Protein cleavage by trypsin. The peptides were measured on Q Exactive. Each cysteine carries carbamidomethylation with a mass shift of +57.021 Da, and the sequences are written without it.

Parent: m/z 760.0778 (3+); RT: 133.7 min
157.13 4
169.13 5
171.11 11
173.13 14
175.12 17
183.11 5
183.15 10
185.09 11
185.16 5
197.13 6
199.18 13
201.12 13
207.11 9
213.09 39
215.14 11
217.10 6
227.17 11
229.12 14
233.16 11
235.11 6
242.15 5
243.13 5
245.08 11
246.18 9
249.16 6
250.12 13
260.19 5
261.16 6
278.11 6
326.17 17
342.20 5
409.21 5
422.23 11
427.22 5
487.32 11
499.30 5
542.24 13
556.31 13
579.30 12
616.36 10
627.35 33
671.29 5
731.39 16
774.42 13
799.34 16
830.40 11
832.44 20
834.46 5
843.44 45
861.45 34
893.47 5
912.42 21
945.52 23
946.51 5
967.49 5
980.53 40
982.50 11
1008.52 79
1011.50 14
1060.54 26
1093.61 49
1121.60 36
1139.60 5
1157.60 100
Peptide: RLTQGAFSFLPDLTDEQIVK
Confidence: 99%
Precursor mass error: +4.9 ppm
Explained intensity: 77%
Bonds covered: 14 of 19
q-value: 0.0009
Ion assignments: [(246.18, "y2 +VK"), (487.32, "y4 +QI"), (616.36, "y5 +E"), (731.39, "y6 +D"), (832.44, "y7 +T"), (945.52, "y8 +L"), (1060.54, "y9 +D"), (1157.60, "y10 +P"), (579.30, "y10++"), (499.30, "b4"), (556.31, "b5 +G"), (627.35, "b6 +A"), (774.42, "b7 +F"), (861.45, "b8 +S"), (1008.52, "b9 +F"), (1121.60, "b10 +L"), (843.44, "b8-H2O"), (422.23, "b8-H2O++"), (980.53, "a9"), (1093.61, "a10"), (1139.60, "p++"), (185.09, "int PD-CO"), (197.13, "int LT-H2O"), (201.12, "int DL-CO"), (207.11, "int FS-CO"), (213.09, "int PD"), (215.14, "int LT"), (217.10, "int FS-H2O"), (229.12, "int DL"), (233.16, "int FL-CO"), (235.11, "int FS"), (242.15, "int QI"), (245.08, "int DE"), (261.16, "int FL"), (326.17, "int LPD"), (427.22, "int PDLT"), (542.24, "int PDLTD")]